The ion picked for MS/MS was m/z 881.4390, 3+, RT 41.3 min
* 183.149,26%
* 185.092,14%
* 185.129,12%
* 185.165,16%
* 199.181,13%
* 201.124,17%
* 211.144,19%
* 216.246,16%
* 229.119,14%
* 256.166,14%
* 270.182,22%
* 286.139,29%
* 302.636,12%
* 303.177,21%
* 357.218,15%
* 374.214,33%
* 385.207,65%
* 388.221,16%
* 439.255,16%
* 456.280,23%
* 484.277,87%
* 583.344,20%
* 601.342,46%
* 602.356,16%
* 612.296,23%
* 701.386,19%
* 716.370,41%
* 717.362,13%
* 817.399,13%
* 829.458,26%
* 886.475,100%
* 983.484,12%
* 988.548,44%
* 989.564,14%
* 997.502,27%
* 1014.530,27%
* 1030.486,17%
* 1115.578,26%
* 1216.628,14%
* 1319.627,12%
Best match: VDLGVVPLGGTADECTTQGLDNLAQR [99%]
Calculated monoisotopic mass: 2641.3017 Da; Mass error: -2.5 ppm; Share of listed intensity explained: 73%; Bond coverage: 13 of 25; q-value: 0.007
Assignments: 183.15 (internal PL-CO), 185.13 (internal LA), 201.12 (internal DL-CO), 211.14 (internal PL), 229.12 (internal DL), 256.17 (internal GVV), 270.18 (internal LGV), 286.14 (internal DLG), 303.18 (y(2)), 374.21 (y(3)), 385.21 (b(4)), 456.28 (a(5)), 484.28 (b(5)), 583.34 (b(6)), 601.34 (y(5)), 716.37 (y(6)), 829.46 (y(7)), 886.48 (y(8)), 997.50 (y(9)-NH3), 1014.53 (y(9)), 1030.49 (y(20)^2+), 1115.58 (y(10)), 1216.63 (y(11)), 1319.63 (y(12))

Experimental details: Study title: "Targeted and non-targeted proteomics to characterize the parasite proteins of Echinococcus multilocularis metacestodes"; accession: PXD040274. Derived from Echinococcus multilocularis. Experimental condition: material: metacestode vesicle tissue; method: nanoLC C18, Q Exactive, data-dependent label-free. Proteolysis: trypsin. Ion dissociation was performed by HCD.